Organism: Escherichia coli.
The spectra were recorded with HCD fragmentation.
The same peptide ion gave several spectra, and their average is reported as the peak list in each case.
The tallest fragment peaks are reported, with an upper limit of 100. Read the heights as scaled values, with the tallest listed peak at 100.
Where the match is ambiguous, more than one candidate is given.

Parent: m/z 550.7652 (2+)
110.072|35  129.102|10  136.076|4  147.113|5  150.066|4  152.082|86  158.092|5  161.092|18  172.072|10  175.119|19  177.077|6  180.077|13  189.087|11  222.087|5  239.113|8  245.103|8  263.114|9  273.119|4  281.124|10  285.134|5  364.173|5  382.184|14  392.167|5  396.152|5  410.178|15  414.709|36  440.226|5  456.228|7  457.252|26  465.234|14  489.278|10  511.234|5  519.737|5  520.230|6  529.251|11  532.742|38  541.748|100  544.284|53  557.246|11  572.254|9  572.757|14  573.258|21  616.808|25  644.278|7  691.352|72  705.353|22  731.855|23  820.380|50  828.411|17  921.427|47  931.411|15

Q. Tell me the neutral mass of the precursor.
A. Mass (neutral) 1099.516 Da, computed as (m/z − 1.00728) × 2.

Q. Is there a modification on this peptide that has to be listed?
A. No, none.

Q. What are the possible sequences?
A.
  GNTHFSPGQR, probability 0.99

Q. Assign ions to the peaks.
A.
y1+ 175.119
y4+ 457.252
y5+ 544.284
y6+ 691.352
y7+ 828.411
y7++ 414.709
y8++ 465.234
b2+ 172.072
b3+ 273.119
b4+ 410.178
b5+ 557.246
b6+ 644.278
y1-NH3+ 158.092
y4-NH3+ 440.226
y8-H2O++ 456.228
b4-H2O+ 392.167
a4+ 382.184
a5+ 529.251
int TH 239.113
int HF 285.134
imm. H 110.072

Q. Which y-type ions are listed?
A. y1, y4, y5, y6, y7 and y8.

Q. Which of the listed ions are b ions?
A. b2, b3, b4, b5 and b6.